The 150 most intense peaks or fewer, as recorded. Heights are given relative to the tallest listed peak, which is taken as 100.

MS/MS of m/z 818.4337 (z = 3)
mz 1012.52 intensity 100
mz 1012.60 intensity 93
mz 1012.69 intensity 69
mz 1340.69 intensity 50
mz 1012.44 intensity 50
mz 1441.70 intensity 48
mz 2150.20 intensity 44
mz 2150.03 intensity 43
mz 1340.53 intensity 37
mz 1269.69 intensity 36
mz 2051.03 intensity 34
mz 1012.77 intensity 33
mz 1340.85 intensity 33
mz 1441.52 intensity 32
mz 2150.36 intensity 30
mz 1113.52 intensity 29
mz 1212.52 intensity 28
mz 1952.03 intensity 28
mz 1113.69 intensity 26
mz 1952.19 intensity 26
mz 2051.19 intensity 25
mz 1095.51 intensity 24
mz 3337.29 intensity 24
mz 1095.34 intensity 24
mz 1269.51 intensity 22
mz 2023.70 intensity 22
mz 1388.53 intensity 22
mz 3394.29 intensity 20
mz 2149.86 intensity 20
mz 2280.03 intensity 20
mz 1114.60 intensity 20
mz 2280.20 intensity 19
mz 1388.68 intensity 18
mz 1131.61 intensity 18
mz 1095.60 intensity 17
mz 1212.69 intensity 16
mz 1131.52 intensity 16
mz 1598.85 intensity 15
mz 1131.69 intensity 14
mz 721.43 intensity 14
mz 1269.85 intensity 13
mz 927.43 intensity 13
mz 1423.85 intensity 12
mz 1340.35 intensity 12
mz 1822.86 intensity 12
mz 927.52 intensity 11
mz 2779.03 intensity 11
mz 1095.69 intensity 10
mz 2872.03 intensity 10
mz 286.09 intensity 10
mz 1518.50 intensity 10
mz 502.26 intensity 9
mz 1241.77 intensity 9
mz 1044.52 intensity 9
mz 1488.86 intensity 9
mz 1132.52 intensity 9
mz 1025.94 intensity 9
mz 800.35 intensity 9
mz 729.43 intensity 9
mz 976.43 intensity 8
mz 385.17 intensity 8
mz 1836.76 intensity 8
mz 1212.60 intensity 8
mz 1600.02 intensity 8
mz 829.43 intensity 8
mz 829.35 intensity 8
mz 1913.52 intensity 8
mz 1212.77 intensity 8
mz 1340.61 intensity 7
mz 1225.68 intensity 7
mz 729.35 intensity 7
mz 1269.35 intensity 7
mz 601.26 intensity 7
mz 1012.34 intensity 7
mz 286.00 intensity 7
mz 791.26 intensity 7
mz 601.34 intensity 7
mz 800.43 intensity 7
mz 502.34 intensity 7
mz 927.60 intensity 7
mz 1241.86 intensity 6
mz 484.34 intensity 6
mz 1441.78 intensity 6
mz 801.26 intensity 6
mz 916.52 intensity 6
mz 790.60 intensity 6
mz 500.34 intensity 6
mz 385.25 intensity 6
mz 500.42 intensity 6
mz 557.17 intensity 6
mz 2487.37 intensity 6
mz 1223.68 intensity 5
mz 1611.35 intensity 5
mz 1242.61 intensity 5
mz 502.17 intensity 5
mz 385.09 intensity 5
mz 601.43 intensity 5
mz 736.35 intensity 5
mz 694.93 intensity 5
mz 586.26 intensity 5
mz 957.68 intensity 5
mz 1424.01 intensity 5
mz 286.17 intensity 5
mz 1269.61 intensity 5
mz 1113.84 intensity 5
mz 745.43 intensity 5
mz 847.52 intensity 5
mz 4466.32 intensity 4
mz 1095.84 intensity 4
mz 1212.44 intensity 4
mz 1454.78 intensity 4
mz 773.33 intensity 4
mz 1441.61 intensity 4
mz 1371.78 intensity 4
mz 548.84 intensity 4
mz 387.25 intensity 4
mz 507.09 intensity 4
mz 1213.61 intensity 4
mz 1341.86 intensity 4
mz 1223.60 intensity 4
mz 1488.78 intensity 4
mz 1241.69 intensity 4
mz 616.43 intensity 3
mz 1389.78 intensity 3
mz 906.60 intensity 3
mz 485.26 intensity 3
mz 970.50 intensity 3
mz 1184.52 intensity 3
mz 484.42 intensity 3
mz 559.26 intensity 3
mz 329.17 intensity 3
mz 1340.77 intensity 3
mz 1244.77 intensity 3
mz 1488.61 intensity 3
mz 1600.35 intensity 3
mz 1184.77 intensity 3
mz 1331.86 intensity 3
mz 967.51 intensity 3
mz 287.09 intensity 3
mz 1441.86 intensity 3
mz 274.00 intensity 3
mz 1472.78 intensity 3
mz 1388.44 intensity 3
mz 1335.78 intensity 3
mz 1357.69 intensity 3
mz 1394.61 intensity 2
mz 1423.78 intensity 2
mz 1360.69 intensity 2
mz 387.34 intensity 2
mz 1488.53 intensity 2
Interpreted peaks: 274.00 y(2) +VR | 387.25 y(3) +I | 500.34 y(4) +L | 729.43 y(6) +ND | 1012.52 y(9) +PVS | 1113.69 y(10) +T | 1184.52 y(11) +A | 1241.77 y(12) +G | 286.09 b(2) +[Carbamidomethyl]-VE | 385.17 b(3) +V | 484.34 b(4) +V | 927.43 b(8) | 1212.52 b(11) +SVV | 1269.69 b(12) +G | 1441.70 b(14) +AT | 721.43 b(14)^2 | 1223.68 y(12)-H2O | 790.60 y(16)-H2O^2 | 847.52 y(17)-H2O^2 | 1822.86 y(18)-H2O | 1952.03 y(19)-H2O | 976.43 y(19)-H2O^2 | 2051.19 y(20)-H2O | 2280.03 y(22)-NH3 | 1423.78 b(14)-H2O | 1095.51 b(10)-H2O or y(10)-H2O | 1131.52 b(22)-H2O^2 or b(22)-NH3^2 | 1340.53 b(13) or y(13)
Leading candidate: [Carbamidomethyl]-VEVVEENASVVGATPVSNDLIVR, probability 70%
Observed mass: 2452.279 Da

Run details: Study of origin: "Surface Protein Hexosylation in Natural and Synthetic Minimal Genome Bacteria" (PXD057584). Species listed for the study: Mycoplasmoides genitalium G37 and Mycoplasma mycoides subsp. capri str. GM12. Experimental condition: strain: JCVI-Syn3A; material: membrane-enriched cell fraction; genotype: synthetic minimal genome; medium: SP4 medium with 3 mg/mL maltose; time: stationary phase; extract: trypsin/Lys-C digest, C18 cleanup. The proteins underwent trypsin digestion. Mass spectrometer: LTQ Orbitrap Velos Pro. Fragments were measured at unit resolution, so match them within 0.5 m/z.